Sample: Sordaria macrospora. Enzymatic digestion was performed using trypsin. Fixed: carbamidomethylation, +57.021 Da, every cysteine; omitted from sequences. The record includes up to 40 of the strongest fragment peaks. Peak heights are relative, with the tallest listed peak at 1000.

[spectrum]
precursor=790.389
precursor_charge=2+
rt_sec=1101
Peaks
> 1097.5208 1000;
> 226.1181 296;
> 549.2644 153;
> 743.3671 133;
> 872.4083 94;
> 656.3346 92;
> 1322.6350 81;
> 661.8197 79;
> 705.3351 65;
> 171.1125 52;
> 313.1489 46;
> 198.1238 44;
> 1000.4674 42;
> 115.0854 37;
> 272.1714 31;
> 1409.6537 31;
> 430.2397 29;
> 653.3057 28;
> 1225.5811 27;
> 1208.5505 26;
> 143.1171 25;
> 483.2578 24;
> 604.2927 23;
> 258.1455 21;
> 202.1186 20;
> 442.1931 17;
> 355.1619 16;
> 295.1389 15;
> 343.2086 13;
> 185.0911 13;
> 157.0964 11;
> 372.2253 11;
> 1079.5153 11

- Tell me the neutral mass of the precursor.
  Multiplying (m/z − 1.00728) by 2 gives a neutral mass of 1578.763 Da.

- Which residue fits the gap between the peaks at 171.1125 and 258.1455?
  The step is 87.0330; serine (S) has residue mass 87.0320 and matches it.

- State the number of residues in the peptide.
  15 residues long.

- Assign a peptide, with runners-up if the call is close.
  AVSPQPQESPESAPR 99%

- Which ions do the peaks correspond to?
  y2 (272.1714), y3 (343.2086), y4 (430.2397), y6 (656.3346), y7 (743.3671), y8 (872.4083), y9 (1000.4674), y10 (1097.5208), y10++ (549.2644), y11 (1225.5811), y12 (1322.6350), y12++ (661.8197), y13 (1409.6537), y13++ (705.3351), b2 (171.1125), b3 (258.1455), b5 (483.2578), y10-H2O (1079.5153), y11-NH3 (1208.5505), y11-H2O++ (604.2927), y12-NH3++ (653.3057), a2 (143.1171), SP-CO internal (157.0964), SP internal (185.0911), PQ-CO internal (198.1238), PQ internal (226.1181), SPQ-H2O internal (295.1389), SPQ internal (313.1489), PQE internal (355.1619), PQES internal (442.1931)

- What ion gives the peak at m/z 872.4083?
  m/z 872.4083 is identified as y8, representing the last 8 residues (ESPESAPR), charge 1+.

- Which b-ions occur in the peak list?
  b2, b3 and b5.